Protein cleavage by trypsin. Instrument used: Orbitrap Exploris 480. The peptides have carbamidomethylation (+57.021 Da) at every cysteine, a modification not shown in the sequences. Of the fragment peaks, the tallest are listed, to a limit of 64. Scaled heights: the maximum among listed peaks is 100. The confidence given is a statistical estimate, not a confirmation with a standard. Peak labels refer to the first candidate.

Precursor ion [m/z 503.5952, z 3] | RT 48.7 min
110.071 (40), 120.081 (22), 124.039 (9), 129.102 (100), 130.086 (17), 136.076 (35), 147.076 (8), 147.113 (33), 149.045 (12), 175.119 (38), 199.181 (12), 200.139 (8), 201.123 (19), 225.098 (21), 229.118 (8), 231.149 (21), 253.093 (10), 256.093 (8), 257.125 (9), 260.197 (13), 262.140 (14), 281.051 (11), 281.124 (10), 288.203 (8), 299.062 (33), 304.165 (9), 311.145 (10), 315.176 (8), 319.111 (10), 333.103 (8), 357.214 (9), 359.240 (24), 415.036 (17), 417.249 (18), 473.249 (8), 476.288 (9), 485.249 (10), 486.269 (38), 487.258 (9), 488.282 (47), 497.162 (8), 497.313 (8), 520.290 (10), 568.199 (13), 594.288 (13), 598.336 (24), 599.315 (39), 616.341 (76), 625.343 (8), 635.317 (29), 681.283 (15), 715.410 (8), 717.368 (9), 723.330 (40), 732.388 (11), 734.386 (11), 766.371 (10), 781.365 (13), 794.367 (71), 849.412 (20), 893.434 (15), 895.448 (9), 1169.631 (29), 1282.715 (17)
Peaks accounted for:
175.119: y1 +R
288.203: y2 +I
359.240: y3 +A
488.282: y4 +E
616.341: y5 +Q
715.410: y6 +V
594.288: b5
723.330: b6 +E
794.367: b7 +A
893.434: b8 +V
598.336: y5-H2O
599.315: y5-NH3
199.181: a2
766.371: a7
497.162: DHDE internal
110.071: immonium H
Leading candidate: LIDHDEAVQEAIR
Match confidence: 99%
Not ruled out: none
Elemental formula: C64H105N19O23
Calculated mass: 1507.7631 Da
Mass error: +0.5 ppm
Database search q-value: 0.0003
Observed mass: 1507.764 Da